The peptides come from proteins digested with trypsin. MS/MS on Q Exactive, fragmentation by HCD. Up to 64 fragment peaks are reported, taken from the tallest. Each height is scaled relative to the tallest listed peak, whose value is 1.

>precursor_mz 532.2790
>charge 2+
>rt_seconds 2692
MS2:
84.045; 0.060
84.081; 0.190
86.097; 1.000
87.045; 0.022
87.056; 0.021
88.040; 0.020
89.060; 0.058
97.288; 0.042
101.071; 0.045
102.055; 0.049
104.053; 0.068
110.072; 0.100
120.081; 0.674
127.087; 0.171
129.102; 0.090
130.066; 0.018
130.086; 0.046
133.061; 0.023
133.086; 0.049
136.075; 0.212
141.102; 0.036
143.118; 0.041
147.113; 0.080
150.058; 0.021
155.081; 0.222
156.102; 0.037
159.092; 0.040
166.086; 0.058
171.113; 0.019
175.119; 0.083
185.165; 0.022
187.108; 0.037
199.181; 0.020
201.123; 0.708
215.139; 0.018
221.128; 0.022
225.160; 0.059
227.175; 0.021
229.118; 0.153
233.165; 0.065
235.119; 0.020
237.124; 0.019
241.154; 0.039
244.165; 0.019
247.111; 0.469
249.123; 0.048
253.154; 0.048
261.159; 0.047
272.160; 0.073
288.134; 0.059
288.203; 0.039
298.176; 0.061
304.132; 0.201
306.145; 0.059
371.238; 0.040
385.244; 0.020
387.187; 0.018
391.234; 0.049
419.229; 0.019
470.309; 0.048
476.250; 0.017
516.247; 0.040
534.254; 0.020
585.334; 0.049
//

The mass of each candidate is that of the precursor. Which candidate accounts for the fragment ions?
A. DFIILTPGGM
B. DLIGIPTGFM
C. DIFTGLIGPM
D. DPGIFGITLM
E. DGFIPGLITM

C.

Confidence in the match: strong, 95%
Labelled peaks:
  86.097 immonium L/I
  201.123 a2
  120.081 immonium F
  247.111 y2
  155.081 internal GP
  304.132 y3
  127.087 internal GP-CO
  229.118 b2
  272.160 internal TGL
  104.053 immonium M
  233.165 internal IF-CO
  306.145 internal FTG
  288.134 internal FTG-H2O
  249.123 internal FT
  261.159 internal IF
  143.118 internal GL-CO
  516.247 b5-H2O
  221.128 internal FT-CO
  227.175 internal LI
  150.058 y1
  88.040 a1
  199.181 internal LI-CO
  385.244 internal TGLI
  534.254 b5
  171.113 internal GL
  419.229 internal IFTG